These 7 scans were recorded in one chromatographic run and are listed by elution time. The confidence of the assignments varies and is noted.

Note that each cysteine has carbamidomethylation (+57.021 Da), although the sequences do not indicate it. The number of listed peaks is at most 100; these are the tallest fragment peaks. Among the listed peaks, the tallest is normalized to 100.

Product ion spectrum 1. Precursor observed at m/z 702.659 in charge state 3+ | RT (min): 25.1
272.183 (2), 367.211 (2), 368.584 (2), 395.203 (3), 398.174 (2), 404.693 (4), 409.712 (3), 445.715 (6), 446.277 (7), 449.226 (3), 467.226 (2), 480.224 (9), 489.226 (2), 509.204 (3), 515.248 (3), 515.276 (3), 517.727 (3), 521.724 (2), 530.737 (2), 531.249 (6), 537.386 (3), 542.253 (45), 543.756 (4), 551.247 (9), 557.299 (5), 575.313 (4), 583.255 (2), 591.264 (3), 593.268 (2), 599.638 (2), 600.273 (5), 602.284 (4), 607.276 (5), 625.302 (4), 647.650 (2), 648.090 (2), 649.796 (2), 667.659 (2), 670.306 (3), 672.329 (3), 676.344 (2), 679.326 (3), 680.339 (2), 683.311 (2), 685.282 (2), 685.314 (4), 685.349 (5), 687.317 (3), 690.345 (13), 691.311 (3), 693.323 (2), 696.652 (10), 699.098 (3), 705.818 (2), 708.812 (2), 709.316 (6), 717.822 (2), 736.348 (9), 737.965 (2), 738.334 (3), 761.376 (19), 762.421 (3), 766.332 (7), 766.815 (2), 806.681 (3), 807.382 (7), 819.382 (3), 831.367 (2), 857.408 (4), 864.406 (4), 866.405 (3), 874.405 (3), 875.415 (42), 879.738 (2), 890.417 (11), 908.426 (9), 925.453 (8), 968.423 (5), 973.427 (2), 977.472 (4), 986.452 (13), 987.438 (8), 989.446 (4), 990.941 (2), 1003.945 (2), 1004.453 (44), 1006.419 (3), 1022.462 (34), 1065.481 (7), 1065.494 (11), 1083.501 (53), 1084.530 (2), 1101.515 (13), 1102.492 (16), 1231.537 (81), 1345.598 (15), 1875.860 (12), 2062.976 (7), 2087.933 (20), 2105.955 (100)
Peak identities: [(446.28, "y4"), (575.31, "y5 +E"), (690.35, "y6 +D"), (761.38, "y7 +A"), (875.42, "y8 +N"), (1004.45, "y9 +E"), (1101.52, "y10 +P"), (679.33, "b5"), (736.35, "b6 +G"), (807.38, "b7 +A"), (908.43, "b8 +T"), (1102.49, "b10 +N[Ammonia-loss]P"), (1231.54, "b11 +E"), (1345.60, "b12 +N"), (708.81, "b13^2+ +A"), (766.33, "b14^2+ +D"), (557.30, "y5-H2O"), (672.33, "y6-H2O"), (857.41, "y8-H2O"), (986.45, "y9-H2O"), (1083.50, "y10-H2O"), (542.25, "y10-H2O^2+"), (591.26, "y11-NH3^2+"), (705.82, "y14-NH3^2+"), (531.25, "b4-NH3"), (890.42, "b8-H2O"), (445.72, "b8-H2O^2+"), (987.44, "b9-H2O"), (607.28, "b11-H2O^2+"), (696.65, "prec-H2O^3+"), (2105.96, "prec")]
Candidate: YREVMGATN[Ammonia-loss]PENADEGTIR, probability 75%

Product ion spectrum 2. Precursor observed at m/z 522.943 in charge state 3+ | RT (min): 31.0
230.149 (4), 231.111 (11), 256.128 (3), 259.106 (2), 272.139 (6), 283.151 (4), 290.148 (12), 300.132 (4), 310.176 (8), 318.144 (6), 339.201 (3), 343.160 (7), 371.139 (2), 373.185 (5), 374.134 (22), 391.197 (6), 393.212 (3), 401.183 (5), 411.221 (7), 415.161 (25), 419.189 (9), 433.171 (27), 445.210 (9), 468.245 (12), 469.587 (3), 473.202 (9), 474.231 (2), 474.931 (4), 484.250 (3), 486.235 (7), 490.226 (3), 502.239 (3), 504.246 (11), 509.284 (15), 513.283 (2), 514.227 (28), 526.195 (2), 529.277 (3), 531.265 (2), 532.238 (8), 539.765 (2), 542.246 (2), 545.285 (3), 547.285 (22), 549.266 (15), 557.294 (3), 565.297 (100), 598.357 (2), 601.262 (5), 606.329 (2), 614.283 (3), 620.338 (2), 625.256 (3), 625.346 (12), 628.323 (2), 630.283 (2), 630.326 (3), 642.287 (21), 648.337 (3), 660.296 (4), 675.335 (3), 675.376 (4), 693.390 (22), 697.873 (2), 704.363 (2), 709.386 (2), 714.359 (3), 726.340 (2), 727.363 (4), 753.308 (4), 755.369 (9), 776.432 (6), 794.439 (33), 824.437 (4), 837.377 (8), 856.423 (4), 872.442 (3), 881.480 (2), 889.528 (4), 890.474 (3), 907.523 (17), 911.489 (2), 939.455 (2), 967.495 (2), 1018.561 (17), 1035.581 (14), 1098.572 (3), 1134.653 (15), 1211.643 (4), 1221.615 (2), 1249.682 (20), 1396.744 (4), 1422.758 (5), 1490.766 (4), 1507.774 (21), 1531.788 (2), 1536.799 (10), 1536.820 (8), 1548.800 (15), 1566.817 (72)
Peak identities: [(310.18, "y2 +YK"), (411.22, "y3 +T"), (468.25, "y4 +G"), (565.30, "y5 +P"), (283.15, "y5^2+"), (693.39, "y6 +K"), (794.44, "y7 +T"), (907.52, "y8 +L"), (1035.58, "y9 +Q"), (1134.65, "y10 +V"), (1249.68, "y11 +D"), (625.35, "y11^2+"), (1396.74, "y12 +F"), (318.14, "b3 +ST[Dehydrated]F"), (433.17, "b4 +D"), (532.24, "b5 +V"), (660.30, "b6 +Q"), (393.21, "y3-H2O"), (547.29, "y5-H2O"), (675.38, "y6-H2O"), (776.43, "y7-H2O"), (1018.56, "y9-NH3"), (509.28, "y9-H2O^2+"), (300.13, "b3-H2O"), (415.16, "b4-H2O"), (514.23, "b5-H2O"), (642.29, "b6-H2O"), (755.37, "b7-H2O"), (856.42, "b8-H2O"), (290.15, "a3"), (504.25, "a5"), (1566.82, "prec"), (230.15, "int. TK"), (231.11, "int. T[Dehydrated]F"), (256.13, "int. PGT"), (343.16, "int. DVQ"), (419.19, "int. PGTY"), (445.21, "int. T[Dehydrated]FDV"), (490.23, "int. FDVQ")]
Candidate: ST[Dehydrated]FDVQLTKPGTYK, probability 50%; S[Dehydrated]TFDVQLTKPGTYK, probability 40%

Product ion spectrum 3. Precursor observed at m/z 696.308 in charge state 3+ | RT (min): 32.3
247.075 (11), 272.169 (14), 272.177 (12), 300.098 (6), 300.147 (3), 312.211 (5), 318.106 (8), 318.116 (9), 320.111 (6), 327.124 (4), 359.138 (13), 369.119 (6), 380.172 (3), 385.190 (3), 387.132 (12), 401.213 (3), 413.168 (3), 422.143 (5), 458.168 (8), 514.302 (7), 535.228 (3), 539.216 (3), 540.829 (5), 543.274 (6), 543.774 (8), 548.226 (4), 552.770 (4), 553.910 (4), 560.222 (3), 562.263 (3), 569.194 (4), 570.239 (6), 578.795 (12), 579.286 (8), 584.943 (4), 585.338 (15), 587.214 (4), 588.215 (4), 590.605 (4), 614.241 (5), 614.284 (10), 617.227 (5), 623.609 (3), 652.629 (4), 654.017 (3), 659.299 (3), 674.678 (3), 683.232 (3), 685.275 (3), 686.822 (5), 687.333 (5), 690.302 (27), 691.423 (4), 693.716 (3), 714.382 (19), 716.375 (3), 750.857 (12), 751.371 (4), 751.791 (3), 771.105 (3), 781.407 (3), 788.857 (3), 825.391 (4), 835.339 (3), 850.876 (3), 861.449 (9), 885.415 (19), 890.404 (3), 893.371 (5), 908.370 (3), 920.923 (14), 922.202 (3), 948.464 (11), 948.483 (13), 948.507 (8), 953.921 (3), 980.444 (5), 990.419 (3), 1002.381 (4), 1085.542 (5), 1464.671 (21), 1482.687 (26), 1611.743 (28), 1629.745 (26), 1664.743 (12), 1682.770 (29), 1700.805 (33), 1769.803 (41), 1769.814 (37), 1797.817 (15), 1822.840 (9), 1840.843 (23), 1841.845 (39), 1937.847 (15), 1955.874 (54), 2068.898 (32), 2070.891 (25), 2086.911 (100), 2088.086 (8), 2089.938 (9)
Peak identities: [(272.17, "y2 +PR"), (401.21, "y3 +E"), (514.30, "y4 +L"), (585.34, "y5 +A"), (714.38, "y6 +E"), (861.45, "y7 +F"), (948.48, "y8 +S"), (1085.54, "y9 +H"), (543.27, "y9^2+"), (578.80, "y10^2+ +A"), (686.82, "y12^2+ +TD"), (750.86, "y13^2+ +Q"), (1629.75, "y14 +E"), (1700.81, "y15 +A"), (1769.81, "y16 +S[Dehydrated]"), (885.42, "y16^2+"), (590.61, "y16^3+"), (1840.84, "y17 +A"), (920.92, "y17^2+"), (614.28, "y17^3+"), (1955.87, "y18 +D"), (652.63, "y18^3+"), (247.08, "b2 +MD"), (318.12, "b3 +A"), (387.13, "b4 +S[Dehydrated]"), (458.17, "b5 +A"), (587.21, "b6 +E"), (1002.38, "b10"), (751.79, "b14^2+"), (908.37, "b17^2+ +ALE"), (1482.69, "y13-H2O"), (1611.74, "y14-H2O"), (1682.77, "y15-H2O"), (1822.84, "y17-H2O"), (1937.85, "y18-H2O"), (300.10, "b3-H2O"), (369.12, "b4-H2O"), (569.19, "b6-H2O"), (835.34, "b16-NH3^2+"), (359.14, "a4"), (690.30, "prec-H2O^3+"), (2086.91, "prec"), (1841.85, "y17 iso1")]
Candidate: MDAS[Dehydrated]AEQTDAHSFEALEPR, probability 80%; MDASAE[Dehydrated]QTDAHSFEALEPR, probability 10%

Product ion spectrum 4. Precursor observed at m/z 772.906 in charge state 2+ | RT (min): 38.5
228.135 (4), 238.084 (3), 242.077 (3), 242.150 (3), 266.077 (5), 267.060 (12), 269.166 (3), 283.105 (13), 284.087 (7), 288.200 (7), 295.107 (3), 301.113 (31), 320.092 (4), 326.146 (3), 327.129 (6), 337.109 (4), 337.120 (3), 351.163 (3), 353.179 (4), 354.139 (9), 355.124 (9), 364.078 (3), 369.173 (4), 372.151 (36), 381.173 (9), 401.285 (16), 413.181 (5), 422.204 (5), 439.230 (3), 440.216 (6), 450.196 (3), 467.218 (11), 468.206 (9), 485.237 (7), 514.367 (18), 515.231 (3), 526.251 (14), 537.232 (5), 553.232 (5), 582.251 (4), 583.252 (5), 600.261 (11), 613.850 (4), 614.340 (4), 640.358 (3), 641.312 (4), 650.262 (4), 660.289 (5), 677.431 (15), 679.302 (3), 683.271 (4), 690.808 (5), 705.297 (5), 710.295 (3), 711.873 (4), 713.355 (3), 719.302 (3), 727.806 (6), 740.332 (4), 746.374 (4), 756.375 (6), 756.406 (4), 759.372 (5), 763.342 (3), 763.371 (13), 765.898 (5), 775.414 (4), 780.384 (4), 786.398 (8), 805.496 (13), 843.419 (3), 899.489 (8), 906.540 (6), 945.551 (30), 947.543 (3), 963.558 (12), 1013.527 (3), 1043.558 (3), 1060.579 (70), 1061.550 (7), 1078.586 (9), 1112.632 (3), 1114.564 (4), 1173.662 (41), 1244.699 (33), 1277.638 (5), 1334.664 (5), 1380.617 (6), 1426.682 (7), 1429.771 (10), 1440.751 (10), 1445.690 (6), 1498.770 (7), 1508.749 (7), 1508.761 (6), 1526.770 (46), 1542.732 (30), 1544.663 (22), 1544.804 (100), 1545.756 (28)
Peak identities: [(288.20, "y2 +IR"), (401.29, "y3 +L"), (514.37, "y4 +I"), (677.43, "y5 +Y"), (805.50, "y6 +Q"), (906.54, "y7 +T"), (963.56, "y8 +G"), (1060.58, "y9 +D[Dehydrated]"), (1173.66, "y10 +L"), (1244.70, "y11 +A"), (301.11, "b3 +NGE"), (372.15, "b4 +A"), (485.24, "b5 +L"), (582.25, "b6 +D[Dehydrated]"), (740.33, "b8 +GT"), (945.55, "y8-H2O"), (1043.56, "y9-NH3"), (613.85, "y11-H2O^2+"), (614.34, "y11-NH3^2+"), (283.11, "b3-H2O"), (284.09, "b3-NH3"), (354.14, "b4-H2O"), (355.12, "b4-NH3"), (467.22, "b5-H2O"), (468.21, "b5-NH3"), (1544.80, "prec"), (450.20, "int. GTQY")]
Candidate: NGEALD[Dehydrated]GTQYILIR, probability 75%; NGEALDGT[Dehydrated]QYILIR, probability 10%

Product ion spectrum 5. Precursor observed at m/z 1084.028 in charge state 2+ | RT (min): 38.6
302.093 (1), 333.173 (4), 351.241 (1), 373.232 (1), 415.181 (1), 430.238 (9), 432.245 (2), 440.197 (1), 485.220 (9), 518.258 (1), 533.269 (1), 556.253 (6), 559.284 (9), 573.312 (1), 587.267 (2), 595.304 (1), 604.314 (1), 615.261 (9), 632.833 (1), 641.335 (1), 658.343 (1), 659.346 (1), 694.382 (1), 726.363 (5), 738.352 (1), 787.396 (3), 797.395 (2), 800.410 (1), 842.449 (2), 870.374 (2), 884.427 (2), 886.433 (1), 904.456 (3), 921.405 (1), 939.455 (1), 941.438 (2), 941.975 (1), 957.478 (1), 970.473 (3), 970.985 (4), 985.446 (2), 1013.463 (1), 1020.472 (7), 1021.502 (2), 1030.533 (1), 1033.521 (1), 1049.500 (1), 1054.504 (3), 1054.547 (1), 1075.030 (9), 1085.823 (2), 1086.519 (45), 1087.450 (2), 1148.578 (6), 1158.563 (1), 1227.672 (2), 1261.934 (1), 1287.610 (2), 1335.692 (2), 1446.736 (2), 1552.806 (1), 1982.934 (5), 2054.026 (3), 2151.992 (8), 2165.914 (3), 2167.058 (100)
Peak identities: [(333.17, "y3 +DAK"), (432.25, "y4 +V"), (595.30, "y5 +Y"), (694.38, "y6 +V"), (1552.81, "y15"), (1982.93, "y19"), (615.26, "b6"), (870.37, "b9 +PGT"), (533.27, "y10-H2O^2+"), (587.27, "a6"), (1075.03, "prec-H2O^2+"), (2167.06, "prec")]
Candidate: LAEN[Deamidated]GEPGTTIAGNFVYVDAK, probability 80%

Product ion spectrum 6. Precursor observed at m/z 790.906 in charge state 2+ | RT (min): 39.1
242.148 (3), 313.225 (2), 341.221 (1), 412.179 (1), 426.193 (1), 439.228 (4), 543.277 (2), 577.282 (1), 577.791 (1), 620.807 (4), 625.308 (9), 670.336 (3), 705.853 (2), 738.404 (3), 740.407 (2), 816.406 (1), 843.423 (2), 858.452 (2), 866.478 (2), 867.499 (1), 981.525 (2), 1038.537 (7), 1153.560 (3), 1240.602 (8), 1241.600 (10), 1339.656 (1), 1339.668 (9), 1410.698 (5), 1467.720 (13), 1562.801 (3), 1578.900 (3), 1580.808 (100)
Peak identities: [(439.23, "y3 +TYR"), (625.31, "y4 +W"), (738.40, "y5 +I"), (866.48, "y6 +K"), (981.53, "y7 +D"), (1038.54, "y8 +G"), (1153.56, "y9 +D"), (577.28, "y9^2+"), (1240.60, "y10 +S"), (620.81, "y10^2+"), (1339.67, "y11 +V"), (670.34, "y11^2+"), (1410.70, "y12 +A"), (705.85, "y12^2+"), (1467.72, "y13 +G"), (242.15, "b3 +IGA"), (341.22, "b4 +V"), (543.28, "b6 +SD"), (843.42, "b9 +GDK"), (313.23, "a4"), (1580.81, "prec"), (1241.60, "y10 iso1")]
Candidate: IGAVSDGDKIWTYR, probability 99%
Chemical formula: C71H109N19O22
Order not fixed by the main ion series: T12-R14

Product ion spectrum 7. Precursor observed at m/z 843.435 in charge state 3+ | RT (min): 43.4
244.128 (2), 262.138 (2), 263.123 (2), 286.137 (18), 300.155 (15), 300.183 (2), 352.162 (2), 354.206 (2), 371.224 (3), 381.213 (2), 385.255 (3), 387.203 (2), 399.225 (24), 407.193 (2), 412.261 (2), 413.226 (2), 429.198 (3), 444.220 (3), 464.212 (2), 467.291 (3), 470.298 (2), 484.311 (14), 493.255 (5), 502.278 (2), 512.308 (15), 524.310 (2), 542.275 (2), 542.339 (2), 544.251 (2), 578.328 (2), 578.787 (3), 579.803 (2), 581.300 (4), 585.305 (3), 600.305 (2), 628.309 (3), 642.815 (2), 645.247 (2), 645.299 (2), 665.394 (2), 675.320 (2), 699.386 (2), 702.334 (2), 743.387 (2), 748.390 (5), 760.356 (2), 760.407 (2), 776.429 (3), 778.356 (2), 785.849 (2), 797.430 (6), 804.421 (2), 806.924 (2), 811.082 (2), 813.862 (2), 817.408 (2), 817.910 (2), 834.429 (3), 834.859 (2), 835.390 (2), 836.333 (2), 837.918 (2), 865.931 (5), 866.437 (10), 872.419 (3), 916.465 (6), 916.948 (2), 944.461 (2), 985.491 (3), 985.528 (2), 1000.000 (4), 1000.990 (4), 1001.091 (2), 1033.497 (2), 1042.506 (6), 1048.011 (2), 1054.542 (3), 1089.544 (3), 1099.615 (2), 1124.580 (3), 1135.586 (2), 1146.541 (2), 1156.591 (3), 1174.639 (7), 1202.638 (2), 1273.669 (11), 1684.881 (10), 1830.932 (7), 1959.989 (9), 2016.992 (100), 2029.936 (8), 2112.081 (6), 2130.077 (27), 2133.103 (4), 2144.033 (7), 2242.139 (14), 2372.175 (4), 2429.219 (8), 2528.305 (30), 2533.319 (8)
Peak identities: none
Candidate: not identified

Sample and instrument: Sample species: Caulobacter vibrioides NA1000. Sample details: strain: NA1000; material: whole cells. The digesting enzyme was trypsin. The instrument used was timsTOF Pro.